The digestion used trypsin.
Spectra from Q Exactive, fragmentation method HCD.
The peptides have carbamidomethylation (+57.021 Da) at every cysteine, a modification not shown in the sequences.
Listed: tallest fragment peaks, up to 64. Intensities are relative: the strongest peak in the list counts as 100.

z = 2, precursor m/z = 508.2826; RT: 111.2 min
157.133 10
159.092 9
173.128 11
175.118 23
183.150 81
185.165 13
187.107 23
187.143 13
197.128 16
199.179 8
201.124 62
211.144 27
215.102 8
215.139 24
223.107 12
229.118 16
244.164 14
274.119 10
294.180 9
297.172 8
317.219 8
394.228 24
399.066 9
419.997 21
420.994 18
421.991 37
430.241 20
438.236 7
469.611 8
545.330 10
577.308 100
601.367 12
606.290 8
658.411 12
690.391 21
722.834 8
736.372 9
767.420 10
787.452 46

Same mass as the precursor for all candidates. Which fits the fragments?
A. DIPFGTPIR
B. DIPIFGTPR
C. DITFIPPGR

Answer: B
The b and y ion matches total 5 for A, 7 for B and 4 for C.

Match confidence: confident, 99%
Explained peaks:
175.118 → y1
201.124 → a2
229.118 → b2
394.228 → y7++
430.241 → y4
577.308 → y5
690.391 → y6
787.452 → y7